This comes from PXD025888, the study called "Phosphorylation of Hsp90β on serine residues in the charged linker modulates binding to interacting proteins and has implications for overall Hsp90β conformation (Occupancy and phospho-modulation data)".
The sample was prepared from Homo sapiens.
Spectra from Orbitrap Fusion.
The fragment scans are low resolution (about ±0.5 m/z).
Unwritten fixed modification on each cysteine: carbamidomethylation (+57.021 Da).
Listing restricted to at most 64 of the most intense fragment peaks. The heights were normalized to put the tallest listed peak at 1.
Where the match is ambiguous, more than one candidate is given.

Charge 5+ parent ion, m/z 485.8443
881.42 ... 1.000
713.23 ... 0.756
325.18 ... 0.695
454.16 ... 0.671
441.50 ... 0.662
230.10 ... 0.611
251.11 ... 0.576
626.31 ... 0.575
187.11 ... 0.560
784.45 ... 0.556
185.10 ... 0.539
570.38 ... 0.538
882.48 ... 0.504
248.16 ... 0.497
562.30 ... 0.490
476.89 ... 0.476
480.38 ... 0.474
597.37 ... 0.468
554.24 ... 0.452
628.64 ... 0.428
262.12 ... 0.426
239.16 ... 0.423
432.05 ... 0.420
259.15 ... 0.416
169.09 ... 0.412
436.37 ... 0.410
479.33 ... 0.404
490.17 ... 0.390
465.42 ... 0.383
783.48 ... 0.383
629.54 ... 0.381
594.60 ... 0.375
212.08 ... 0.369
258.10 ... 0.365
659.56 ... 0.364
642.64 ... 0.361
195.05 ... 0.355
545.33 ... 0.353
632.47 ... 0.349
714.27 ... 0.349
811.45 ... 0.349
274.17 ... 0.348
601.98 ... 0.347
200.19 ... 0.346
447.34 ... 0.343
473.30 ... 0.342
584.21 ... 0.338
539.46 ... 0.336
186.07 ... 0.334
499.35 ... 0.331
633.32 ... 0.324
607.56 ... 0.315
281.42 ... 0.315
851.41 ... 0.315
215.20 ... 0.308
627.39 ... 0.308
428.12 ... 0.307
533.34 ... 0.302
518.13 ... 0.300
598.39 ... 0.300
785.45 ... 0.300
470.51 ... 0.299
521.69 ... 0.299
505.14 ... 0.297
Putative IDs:
1) LTQTSGQSTHTHK[Label:13C(6)15N(2)]EPASGDEGIK[Label:13C(6)15N(2)] (prob. 99%)
Mods: a heavy SILAC label on K13 and a heavy SILAC label on K23
Chemical formula: C87[13C]12H161N27[15N]4O39
Mass error: -0.0 ppm
Explained intensity: 27%
Source protein: Proliferation marker protein Ki-67 (MKI67, P46013)
Residues: 2622-2644
Species: Homo sapiens
Neutral mass: 2424.185 Da
Residues the ladder does not order: L1-T2, Q3-H10, H12-E14, G18-D19, G21-K23
Peak assignments:
| m/z | ion |
|---|---|
| 325.18 | y3 |
| 454.16 | y4 |
| 626.31 | y6 |
| 713.23 | y7 |
| 784.45 | y8 |
| 881.42 | y9 |
| 642.64 | y12^2 |
| 215.20 | b2 |
| 521.69 | b10^2 |
| 187.11 | a2 |
| 627.39 | y6 iso1 |
| 714.27 | y7 iso1 |
| 785.45 | y8 iso1 |
| 882.48 | y9 iso1 |